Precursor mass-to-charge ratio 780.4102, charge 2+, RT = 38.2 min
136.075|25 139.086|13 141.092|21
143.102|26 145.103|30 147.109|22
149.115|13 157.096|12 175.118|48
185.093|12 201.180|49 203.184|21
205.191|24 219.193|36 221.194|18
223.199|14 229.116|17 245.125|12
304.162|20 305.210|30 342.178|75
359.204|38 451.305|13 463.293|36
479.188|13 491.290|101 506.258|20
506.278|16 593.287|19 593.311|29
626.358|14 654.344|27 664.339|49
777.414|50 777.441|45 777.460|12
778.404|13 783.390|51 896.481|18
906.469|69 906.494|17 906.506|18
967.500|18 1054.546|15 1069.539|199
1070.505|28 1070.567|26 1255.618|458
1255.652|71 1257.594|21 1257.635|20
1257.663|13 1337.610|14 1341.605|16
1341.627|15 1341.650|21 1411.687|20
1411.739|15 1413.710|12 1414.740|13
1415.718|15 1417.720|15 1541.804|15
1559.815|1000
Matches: {"[+304.2054]-WYEIASFPSR": "very high"}
Mods: an iTRAQ 8-plex tag on the N-terminus
Elemental formula: C67[13C]7H106N17[15N]O19
Theoretical neutral mass: 1558.8087 Da
Precursor error: -1.8 ppm
Explained intensity: 59%
Protein: Lipocalin/cytosolic fatty-acid binding domain-containing protein (Ahy_A01g001344, A0A445EMX2)
Residues: 21-30
Taxon: Arachis hypogaea
Residues the ladder does not order: P8-S9
Matched peaks:
136.075|25[imm. Y] 139.086|13[unknown] 141.092|21[unknown]
143.102|26[unknown] 145.103|30[unknown] 147.109|22[unknown]
149.115|13[unknown] 157.096|12[unknown] 175.118|48[y1]
185.093|12[unknown] 201.180|49[unknown] 203.184|21[unknown]
205.191|24[unknown] 219.193|36[unknown] 221.194|18[unknown]
223.199|14[unknown] 229.116|17[unknown] 245.125|12[y2-NH3]
304.162|20[unknown] 305.210|30[whole tag] 342.178|75[y3-NH3]
359.204|38[y3] 451.305|13[unknown] 463.293|36[a1]
479.188|13[unknown] 491.290|101[b1] 506.258|20[unknown]
506.278|16[y4] 593.287|19[unknown] 593.311|29[y5]
626.358|14[a2] 654.344|27[b2] 664.339|49[y6]
777.414|50[y7] 777.441|45[unknown] 777.460|12[unknown]
778.404|13[unknown] 783.390|51[b3] 896.481|18[b4]
906.469|69[y8] 906.494|17[unknown] 906.506|18[unknown]
967.500|18[b5] 1054.546|15[b6] 1069.539|199[y9]
1070.505|28[unknown] 1070.567|26[unknown] 1255.618|458[unknown]
1255.652|71[unknown] 1257.594|21[unknown] 1257.635|20[unknown]
1257.663|13[unknown] 1337.610|14[unknown] 1341.605|16[unknown]
1341.627|15[unknown] 1341.650|21[unknown] 1411.687|20[unknown]
1411.739|15[unknown] 1413.710|12[unknown] 1414.740|13[unknown]
1415.718|15[unknown] 1417.720|15[unknown] 1541.804|15[unknown]
1559.815|1000[p]

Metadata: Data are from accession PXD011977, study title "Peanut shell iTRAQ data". Organism(s): Arachis hypogaea. Experimental condition: run type: fraction series; material: shell; extract: high-pH reversed-phase peptide fraction; itraq channels: mixed treatment conditions. The sample was digested using trypsin. The instrument was TripleTOF 5600.